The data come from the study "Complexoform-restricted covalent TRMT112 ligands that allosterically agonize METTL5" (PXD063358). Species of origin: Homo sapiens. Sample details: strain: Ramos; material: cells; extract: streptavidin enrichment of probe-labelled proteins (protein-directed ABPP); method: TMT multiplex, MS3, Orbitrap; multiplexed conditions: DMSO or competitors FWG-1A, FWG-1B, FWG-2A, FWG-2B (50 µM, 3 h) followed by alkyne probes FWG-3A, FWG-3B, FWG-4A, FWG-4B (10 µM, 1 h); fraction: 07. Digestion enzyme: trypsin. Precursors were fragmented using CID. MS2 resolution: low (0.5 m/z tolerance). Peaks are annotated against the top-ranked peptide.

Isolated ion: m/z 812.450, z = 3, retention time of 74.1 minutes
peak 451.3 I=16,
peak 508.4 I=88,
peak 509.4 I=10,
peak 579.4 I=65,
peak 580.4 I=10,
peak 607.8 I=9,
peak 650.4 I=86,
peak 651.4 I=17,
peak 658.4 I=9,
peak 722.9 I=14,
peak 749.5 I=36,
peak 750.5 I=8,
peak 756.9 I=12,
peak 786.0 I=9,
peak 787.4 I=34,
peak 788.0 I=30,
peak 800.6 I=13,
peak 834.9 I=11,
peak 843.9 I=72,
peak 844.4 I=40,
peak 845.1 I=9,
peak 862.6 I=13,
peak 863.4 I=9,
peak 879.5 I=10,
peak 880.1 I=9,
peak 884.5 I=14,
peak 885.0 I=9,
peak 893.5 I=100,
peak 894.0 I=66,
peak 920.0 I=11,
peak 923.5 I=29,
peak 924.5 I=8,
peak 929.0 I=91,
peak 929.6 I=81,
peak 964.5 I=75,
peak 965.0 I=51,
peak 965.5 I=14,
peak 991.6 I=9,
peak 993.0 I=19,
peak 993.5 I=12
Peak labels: y1 451.3; y2 508.4; y2 M+1 509.4; y3 579.4; y3 M+1 580.4; b8²⁺ 607.8; y4 650.4; y4 M+1 651.4; b9²⁺ 658.4; b10²⁺ 722.9; y5 749.5; y5 M+1 750.5; y12²⁺ 756.9; b11²⁺ 787.4; b12²⁺ 843.9; y6 862.6; y6 M+1 863.4; b13-H2O²⁺ 884.5; b13²⁺ 893.5; b14-H2O²⁺ 920.0; b5 923.5; b5 M+1 924.5; b14²⁺ 929.0; b15²⁺ 964.5; y7 991.6
Sequence: [TMTpro]-ELFQTPGHTEELVAAGK[TMTpro]
Estimated probability: 99%
Theoretical neutral mass: 2434.3353 Da
Matched intensity: 69%
Bonds covered: 10 of 16
Observed mass: 2434.328 Da